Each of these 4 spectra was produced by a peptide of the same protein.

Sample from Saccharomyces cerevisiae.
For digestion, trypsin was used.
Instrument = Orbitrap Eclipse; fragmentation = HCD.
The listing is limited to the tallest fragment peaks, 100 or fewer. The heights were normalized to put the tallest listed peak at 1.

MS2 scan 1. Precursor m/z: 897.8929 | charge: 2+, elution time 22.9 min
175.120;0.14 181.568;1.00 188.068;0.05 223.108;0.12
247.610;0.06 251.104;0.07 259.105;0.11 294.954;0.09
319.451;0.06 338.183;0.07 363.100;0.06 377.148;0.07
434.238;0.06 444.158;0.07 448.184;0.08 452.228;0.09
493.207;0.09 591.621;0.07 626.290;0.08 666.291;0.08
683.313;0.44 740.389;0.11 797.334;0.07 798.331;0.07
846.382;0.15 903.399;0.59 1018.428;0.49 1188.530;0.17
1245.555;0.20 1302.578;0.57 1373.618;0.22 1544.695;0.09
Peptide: YSGNAGGK(+42.01)DGYGSSNYR (confident, 99%)
Fragment assignments: 175.12 [y1 +R], 338.18 [y2 +Y], 452.23 [y3 +N], 626.29 [y5 +SS], 683.31 [y6 +G], 846.38 [y7 +Y], 903.40 [y8 +G], 1018.43 [y9 +D], 1188.53 [y10 +K(+42.01)], 1245.56 [y11 +G], 1302.58 [y12 +G], 1373.62 [y13 +A], 251.10 [b2 +YS], 493.21 [b5 +GNA], 666.29 [y6-NH3], 223.11 [a2], 259.11 [SGN internal]

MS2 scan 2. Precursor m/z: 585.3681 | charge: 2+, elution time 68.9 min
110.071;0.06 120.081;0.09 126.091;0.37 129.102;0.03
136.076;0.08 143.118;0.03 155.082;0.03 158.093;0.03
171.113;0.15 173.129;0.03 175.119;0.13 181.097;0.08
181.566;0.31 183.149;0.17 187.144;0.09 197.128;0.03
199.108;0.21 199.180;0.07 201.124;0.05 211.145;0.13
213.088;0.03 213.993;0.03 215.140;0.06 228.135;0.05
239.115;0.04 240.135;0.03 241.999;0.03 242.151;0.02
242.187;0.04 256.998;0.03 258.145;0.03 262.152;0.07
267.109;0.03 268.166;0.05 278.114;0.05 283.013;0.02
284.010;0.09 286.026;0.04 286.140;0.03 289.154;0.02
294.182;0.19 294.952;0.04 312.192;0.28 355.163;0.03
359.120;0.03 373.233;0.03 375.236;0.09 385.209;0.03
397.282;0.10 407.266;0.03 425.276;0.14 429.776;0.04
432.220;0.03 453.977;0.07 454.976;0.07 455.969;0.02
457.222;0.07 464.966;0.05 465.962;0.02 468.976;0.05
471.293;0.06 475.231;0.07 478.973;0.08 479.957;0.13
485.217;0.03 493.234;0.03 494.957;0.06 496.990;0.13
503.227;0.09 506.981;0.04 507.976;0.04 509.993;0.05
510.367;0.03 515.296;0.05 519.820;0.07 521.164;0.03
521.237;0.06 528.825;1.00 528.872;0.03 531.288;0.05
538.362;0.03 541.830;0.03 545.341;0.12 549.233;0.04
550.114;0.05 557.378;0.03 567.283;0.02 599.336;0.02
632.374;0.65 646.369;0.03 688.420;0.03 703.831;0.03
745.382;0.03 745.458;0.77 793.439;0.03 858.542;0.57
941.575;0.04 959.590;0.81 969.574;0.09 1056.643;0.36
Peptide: IPTLLSK(+42.01)ISR (confident, 99%)
Fragment assignments: 175.12 [y1 +R], 262.15 [y2 +S], 375.24 [y3 +I], 545.34 [y4 +K(+42.01)], 632.37 [y5 +S], 745.46 [y6 +L], 373.23 [y6^2], 858.54 [y7 +L], 429.78 [y7^2], 959.59 [y8 +T], 1056.64 [y9 +P], 528.83 [y9^2], 211.15 [b2 +IP], 312.19 [b3 +T], 425.28 [b4 +L], 538.36 [b5 +L], 158.09 [y1-NH3], 941.58 [y8-H2O], 471.29 [y8-H2O^2], 519.82 [y9-H2O^2], 294.18 [b3-H2O], 407.27 [b4-H2O], 183.15 [a2], 397.28 [a4], 510.37 [a5], 171.11 [PT-CO internal], 173.13 [LS-CO internal], 181.10 [PT-H2O internal], 187.14 [TL-CO internal], 197.13 [TL-H2O internal], 199.11 [PT internal], 201.12 [LS internal], 215.14 [TL internal], 240.14 [SK(+42.01)-H2O internal], 258.15 [SK(+42.01) internal], 126.09 [K(ac)-NH3 immonium], 143.12 [K(ac) immonium]

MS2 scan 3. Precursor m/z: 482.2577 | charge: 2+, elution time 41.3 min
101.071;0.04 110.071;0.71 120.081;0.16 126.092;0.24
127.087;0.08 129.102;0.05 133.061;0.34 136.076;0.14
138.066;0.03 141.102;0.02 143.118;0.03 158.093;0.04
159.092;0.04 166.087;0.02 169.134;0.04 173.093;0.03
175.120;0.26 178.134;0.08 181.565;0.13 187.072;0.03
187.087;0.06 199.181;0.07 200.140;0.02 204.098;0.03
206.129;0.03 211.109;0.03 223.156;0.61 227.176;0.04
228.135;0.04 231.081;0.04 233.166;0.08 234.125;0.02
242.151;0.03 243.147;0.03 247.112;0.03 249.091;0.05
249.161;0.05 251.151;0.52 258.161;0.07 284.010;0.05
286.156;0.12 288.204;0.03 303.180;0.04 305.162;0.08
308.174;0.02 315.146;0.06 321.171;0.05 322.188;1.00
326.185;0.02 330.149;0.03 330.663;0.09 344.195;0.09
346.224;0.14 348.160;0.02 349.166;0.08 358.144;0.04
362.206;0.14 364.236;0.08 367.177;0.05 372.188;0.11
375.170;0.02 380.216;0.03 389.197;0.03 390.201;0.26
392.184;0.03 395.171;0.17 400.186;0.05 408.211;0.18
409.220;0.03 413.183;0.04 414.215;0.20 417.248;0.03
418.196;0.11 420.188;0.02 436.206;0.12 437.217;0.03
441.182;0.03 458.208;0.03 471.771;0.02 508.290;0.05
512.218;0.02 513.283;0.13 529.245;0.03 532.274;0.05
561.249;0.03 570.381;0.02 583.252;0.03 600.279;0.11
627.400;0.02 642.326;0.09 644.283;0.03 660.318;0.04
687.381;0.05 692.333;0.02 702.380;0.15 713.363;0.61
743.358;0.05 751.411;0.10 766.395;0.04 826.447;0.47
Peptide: HLIYDFR (confident, 99%)
Fragment assignments: 175.12 [y1 +R], 322.19 [y2 +F], 437.22 [y3 +D], 600.28 [y4 +Y], 713.36 [y5 +I], 826.45 [y6 +L], 251.15 [b2 +HL], 364.24 [b3 +I], 642.33 [b5 +YD], 158.09 [y1-NH3], 305.16 [y2-NH3], 420.19 [y3-NH3], 583.25 [y4-NH3], 346.22 [b3-H2O], 223.16 [a2], 199.18 [LI-CO internal], 227.18 [LI internal], 392.18 [IYD internal], 110.07 [H immonium], 120.08 [F immonium], 136.08 [Y immonium]

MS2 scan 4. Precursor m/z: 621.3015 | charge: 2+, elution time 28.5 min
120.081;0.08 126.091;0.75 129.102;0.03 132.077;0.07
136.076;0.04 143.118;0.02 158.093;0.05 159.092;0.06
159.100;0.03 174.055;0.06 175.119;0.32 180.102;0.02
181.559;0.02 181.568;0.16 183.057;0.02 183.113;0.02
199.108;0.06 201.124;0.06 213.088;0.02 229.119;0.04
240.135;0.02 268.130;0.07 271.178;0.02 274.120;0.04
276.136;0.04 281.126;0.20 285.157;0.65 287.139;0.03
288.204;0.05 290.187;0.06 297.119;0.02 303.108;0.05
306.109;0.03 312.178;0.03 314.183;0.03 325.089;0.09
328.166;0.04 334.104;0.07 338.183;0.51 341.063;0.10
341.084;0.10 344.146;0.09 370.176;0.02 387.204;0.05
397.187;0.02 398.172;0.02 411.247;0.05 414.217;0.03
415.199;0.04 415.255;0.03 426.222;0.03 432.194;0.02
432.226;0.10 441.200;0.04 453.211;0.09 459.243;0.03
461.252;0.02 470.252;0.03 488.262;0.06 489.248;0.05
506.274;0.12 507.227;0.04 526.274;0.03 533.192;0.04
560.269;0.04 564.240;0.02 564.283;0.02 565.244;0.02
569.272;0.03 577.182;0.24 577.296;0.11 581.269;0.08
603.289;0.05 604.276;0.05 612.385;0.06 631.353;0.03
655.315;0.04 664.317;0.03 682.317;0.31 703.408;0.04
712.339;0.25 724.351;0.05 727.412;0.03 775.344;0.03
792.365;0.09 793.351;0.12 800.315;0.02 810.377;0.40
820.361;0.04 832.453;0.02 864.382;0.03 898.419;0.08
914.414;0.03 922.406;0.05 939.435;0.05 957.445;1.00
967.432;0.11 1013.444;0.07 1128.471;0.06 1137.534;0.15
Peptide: NK(+42.01)FQTQDYR (confident, 99%)
Fragment assignments: 175.12 [y1 +R], 338.18 [y2 +Y], 453.21 [y3 +D], 581.27 [y4 +Q], 682.32 [y5 +T], 810.38 [y6 +Q], 957.45 [y7 +F], 564.28 [y8^2 +K(+42.01)], 285.16 [b2 +NK(+42.01)], 432.23 [b3 +F], 158.09 [y1-NH3], 564.24 [y4-NH3], 792.37 [y6-H2O], 793.35 [y6-NH3], 939.44 [y7-H2O], 268.13 [b2-NH3], 414.22 [b3-H2O], 415.20 [b3-NH3], 276.14 [FQ internal], 120.08 [F immonium], 126.09 [K(ac)-NH3 immonium], 136.08 [Y immonium], 143.12 [K(ac) immonium]
Looks chimeric with: LDDWGEDVHR, charge 2, m/z 621.28; its peaks: 229.12 [b2], 312.18 [y2], 344.15 [b3], 411.25 [y3], 526.27 [y4], 655.32 [y5], 712.34 [y6], 898.42 [y7], 1013.44 [y8], 1128.47 [y9]

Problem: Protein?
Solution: THO complex subunit 2 (THO2, P53552).